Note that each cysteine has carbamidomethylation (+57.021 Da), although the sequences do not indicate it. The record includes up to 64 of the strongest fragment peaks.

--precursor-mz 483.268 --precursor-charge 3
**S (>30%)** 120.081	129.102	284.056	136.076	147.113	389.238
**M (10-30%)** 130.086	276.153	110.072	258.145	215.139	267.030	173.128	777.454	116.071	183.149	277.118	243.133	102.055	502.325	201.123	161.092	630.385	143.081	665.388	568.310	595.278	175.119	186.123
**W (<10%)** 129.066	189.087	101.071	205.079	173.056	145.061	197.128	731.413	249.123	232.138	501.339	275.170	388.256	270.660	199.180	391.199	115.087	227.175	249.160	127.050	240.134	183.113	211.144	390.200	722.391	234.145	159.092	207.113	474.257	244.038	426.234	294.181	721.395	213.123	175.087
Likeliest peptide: DGGKPITNYILEK
Reliability: 0.90
Alternatives: none in contention
Modified residues: none | Matched intensity: 38% | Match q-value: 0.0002 | From protein: Titin isoform X1 (ttn.1, A0AC58GHJ4) | Species: Danio rerio | Observed mass: 1446.782 Da | Stretches of unproven order: D1-G2, G3-I6, T7-N8
Assignments:
imm(E)	102.06
y1-H2O	129.10
y1-NH3	130.09
imm(Y)	136.08
a2	145.06
y1	147.11
b2	173.06
y2-H2O	258.15
y2	276.15
y3	389.24
internal NYI	391.20
internal PITN	426.23
y4	502.33
b6	568.31
y5	665.39

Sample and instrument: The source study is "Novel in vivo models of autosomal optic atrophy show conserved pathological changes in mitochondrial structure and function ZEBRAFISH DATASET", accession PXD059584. This one is from Danio rerio. The sample: material: larval heads. The protease here was trypsin. Instrument of acquisition: Q Exactive. These are deconvoluted peaks, so an ion of higher charge, the precursor included, can appear at its 1+ m/z.